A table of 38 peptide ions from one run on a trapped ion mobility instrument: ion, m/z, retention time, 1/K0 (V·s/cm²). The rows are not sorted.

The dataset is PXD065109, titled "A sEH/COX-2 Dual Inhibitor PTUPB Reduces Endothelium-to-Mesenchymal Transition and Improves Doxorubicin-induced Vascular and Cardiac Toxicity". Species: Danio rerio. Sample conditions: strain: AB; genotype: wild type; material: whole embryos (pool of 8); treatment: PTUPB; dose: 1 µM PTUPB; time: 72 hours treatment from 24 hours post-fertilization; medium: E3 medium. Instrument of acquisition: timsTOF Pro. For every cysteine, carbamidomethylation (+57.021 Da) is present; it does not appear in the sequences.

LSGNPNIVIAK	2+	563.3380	51.9	0.845
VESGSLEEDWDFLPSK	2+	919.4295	65.0	1.076
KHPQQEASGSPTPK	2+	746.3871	15.8	0.960
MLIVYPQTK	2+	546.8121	59.2	0.866
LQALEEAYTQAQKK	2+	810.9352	62.7	1.104
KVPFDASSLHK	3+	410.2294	27.8	0.725
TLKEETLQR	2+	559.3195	21.5	0.866
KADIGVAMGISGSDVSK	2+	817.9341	64.4	1.036
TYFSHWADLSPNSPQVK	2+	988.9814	67.8	1.137
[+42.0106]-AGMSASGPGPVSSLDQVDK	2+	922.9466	43.2	1.097
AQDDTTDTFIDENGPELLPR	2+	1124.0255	59.8	1.183
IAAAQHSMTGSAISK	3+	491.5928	23.2	0.725
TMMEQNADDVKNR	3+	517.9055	21.6	0.779
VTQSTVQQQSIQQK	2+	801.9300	21.4	0.985
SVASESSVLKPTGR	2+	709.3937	26.1	0.969
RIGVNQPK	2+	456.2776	18.8	0.789
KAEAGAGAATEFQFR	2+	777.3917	67.6	0.981
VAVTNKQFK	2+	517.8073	21.1	0.848
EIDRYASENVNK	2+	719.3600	21.8	0.930
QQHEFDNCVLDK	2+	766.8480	27.5	1.001
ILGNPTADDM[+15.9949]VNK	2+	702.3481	44.3	0.933
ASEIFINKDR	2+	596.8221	26.5	0.894
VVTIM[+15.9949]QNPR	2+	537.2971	23.5	0.810
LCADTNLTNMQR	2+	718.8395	47.1	0.957
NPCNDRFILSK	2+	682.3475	29.7	0.935
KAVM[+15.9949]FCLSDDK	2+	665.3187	29.8	0.930
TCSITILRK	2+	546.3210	28.7	0.852
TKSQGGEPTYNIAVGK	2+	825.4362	27.5	1.009
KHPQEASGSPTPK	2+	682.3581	15.3	0.915
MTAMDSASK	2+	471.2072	19.1	0.770
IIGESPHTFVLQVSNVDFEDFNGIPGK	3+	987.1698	67.9	0.994
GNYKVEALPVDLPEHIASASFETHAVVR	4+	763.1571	68.8	0.969
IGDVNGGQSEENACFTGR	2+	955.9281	41.7	1.067
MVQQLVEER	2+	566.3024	28.8	0.871
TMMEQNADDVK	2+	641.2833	23.2	0.900
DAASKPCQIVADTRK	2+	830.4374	24.2	1.055
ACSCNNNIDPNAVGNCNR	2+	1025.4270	24.3	1.097
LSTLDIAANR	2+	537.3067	54.7	0.830